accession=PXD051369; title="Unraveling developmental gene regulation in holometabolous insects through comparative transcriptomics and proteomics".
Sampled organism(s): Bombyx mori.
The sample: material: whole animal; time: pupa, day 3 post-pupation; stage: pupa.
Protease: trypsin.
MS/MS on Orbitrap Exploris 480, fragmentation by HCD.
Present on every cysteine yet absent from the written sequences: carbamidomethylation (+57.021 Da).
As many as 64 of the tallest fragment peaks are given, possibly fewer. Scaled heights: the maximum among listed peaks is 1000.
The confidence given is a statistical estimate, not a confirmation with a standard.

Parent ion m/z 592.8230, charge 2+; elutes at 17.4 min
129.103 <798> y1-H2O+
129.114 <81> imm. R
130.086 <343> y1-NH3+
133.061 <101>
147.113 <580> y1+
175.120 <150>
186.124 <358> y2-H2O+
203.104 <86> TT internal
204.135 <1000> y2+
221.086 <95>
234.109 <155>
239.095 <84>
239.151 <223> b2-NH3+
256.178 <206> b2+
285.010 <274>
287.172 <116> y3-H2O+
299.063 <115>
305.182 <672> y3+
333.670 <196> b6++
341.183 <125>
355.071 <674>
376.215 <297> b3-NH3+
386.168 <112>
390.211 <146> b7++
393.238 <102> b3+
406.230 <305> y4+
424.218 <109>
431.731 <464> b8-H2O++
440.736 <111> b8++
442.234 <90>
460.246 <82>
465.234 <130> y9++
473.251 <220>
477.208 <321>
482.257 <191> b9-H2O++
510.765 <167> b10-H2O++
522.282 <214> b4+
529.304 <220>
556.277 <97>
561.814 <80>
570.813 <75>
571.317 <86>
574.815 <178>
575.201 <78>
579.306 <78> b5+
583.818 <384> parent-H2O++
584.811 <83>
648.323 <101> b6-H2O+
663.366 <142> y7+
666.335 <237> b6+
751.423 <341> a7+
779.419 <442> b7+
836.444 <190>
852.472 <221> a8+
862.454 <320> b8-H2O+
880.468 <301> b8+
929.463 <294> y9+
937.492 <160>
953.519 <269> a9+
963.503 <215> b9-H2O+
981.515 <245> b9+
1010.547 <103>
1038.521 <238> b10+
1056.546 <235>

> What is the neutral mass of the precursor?
1183.631 Da = 2 × (m/z − 1.00728).

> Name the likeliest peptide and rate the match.
VRHEGSLTTGK
Conf.: 0.99
Could also be: -

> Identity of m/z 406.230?
m/z 406.230 is assigned as y4+, that is, the last 4 residues (TTGK), charge 1+.

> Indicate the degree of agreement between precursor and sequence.
The deviation from the calculated m/z of 592.8227 is +0.4 ppm.